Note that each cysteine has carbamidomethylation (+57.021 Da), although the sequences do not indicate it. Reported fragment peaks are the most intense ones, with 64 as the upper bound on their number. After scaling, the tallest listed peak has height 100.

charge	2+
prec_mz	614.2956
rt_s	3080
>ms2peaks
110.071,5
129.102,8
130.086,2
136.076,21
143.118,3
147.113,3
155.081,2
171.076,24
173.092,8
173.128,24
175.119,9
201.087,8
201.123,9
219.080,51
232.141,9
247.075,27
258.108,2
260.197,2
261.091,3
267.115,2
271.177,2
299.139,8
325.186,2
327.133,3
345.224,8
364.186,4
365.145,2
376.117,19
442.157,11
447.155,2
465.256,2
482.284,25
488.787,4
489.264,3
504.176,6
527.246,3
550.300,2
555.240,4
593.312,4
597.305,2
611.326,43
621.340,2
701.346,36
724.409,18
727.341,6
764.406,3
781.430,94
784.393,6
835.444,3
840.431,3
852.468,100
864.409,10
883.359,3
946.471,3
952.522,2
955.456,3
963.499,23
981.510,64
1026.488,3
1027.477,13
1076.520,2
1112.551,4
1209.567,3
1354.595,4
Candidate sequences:
1. DMEAGIEHLGR, probability 99%
Calculated monoisotopic mass: 1226.5714 Da
Precursor error: +4.3 ppm
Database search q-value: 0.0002
Precursor neutral mass: 1226.577 Da
Specificity: one end was not made by the enzyme
Order not shown by the fragments: none
Labelled peaks: 110.07 = imm H, 173.09 = EA-CO internal, 175.12 = y1, 201.09 = EA internal, 219.08 = a2, 232.14 = y2, 247.08 = b2, 258.11 = EAG internal, 261.09 = ME internal, 345.22 = y3, 376.12 = b3, 447.16 = b4, 465.26 = y4-NH3, 482.28 = y4, 504.18 = b5, 593.31 = y5-H2O, 611.33 = y5, 724.41 = y6, 764.41 = y7-NH3, 781.43 = y7, 835.44 = y8-NH3, 852.47 = y8, 883.36 = b8, 963.50 = y9-H2O, 981.51 = y9, 1112.55 = y10

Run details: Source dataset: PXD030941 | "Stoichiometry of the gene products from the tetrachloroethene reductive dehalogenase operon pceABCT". Cleavage enzyme: trypsin. MS used: Orbitrap Exploris 480.